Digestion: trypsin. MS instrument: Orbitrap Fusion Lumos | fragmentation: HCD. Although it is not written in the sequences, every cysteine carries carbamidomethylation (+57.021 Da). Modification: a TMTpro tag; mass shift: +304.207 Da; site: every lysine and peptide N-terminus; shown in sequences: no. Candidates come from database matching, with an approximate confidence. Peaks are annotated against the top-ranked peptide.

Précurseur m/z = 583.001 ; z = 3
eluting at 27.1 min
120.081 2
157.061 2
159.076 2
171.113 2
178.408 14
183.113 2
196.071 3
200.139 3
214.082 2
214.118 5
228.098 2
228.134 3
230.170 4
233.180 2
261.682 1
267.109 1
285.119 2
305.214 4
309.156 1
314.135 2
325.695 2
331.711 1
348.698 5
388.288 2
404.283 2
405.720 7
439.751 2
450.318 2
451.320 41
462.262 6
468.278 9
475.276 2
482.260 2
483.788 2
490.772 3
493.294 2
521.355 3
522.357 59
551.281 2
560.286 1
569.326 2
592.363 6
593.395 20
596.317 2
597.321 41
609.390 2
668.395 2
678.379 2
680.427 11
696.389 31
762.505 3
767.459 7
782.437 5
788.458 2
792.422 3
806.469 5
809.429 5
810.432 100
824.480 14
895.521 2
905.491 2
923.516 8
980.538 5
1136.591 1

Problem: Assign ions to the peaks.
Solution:
ion	m/z
y1 +K	451.320
y2 +A	522.357
y2 2+	261.682
y3 +A	593.395
y4 +S	680.427
y5 +S	767.459
y6 +G	824.480
b1 +Y	468.278
b2 +E	597.321
b3 +V	696.389
b4 +N	810.432
b5 +I	923.516
b6 +G	980.538
y4-H2O 2+	331.711
y6-H2O	806.469
b3-H2O	678.379
b4-H2O	792.422
b8-H2O	1136.591
a2	569.326
a3	668.395
a4	782.437
a5	895.521
int(SA)	159.076
int(IG)	171.113
int(NI-CO)	200.139
int(VN)	214.118
int(NI)	228.134
whole tag	305.214

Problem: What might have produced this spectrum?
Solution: YEVNIGSSAAK
ID confidence: confident, 99%

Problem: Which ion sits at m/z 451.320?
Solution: At m/z 451.320: y1, corresponding to the last residue (K), charge 1+.

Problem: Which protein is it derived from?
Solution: Protocadherin Fat 1 (FAT1, Q14517), residues 2601 to 2611.